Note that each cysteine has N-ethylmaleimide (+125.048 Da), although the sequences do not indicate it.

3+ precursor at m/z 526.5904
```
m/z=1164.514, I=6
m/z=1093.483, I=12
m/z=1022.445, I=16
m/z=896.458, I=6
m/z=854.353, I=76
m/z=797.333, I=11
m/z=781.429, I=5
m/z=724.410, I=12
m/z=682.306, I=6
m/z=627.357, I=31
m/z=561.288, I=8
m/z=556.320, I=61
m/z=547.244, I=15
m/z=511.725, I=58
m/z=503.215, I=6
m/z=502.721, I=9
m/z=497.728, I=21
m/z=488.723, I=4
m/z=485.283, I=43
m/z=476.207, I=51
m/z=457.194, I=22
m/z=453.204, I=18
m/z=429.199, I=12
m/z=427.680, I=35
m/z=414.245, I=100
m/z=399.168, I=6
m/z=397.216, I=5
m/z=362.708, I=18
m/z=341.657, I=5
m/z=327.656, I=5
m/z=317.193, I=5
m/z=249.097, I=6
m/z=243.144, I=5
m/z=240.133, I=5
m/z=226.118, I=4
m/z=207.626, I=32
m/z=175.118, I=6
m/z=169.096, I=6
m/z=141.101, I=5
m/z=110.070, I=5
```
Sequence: (pyro)-QHAHPQDGPAAAPAAR (near certain)
PTMs: cyclisation to pyroglutamate on the N-terminus; Matched intensity: 94%; Bond coverage: 11 of 15; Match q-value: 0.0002; Precursor neutral mass: 1576.749 Da; Order taken from the database: Q1-H2, A3-H4, P5-Q6
Fragment matches:
110.070,immonium H
141.101,int(PA-CO)
169.096,int(PA)
175.118,y1+
207.626,y4++
226.118,int(PQ)
240.133,int(PAA)
243.144,y5++
249.097,b2+
317.193,y3+
341.657,b6++
362.708,y8++
397.216,y4-NH3+
399.168,b7++
414.245,y4+
427.680,b8++
429.199,a4+
457.194,b4+
476.207,b9++
485.283,y5+
502.721,b10-H2O++
503.215,b10-NH3++
511.725,b10++
547.244,b11++
556.320,y6+
561.288,y12++
627.357,y7+
682.306,b6+
724.410,y8+
781.429,y9+
797.333,b7+
854.353,b8+
896.458,y10+
1022.445,b10+
1093.483,b11+
1164.514,b12+

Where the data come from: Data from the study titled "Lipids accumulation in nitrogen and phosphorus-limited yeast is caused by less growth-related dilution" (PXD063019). Species listed for the study: Yarrowia lipolytica and Rhodotorula toruloides. Proteolysis: trypsin. How were the ions fragmented? By HCD.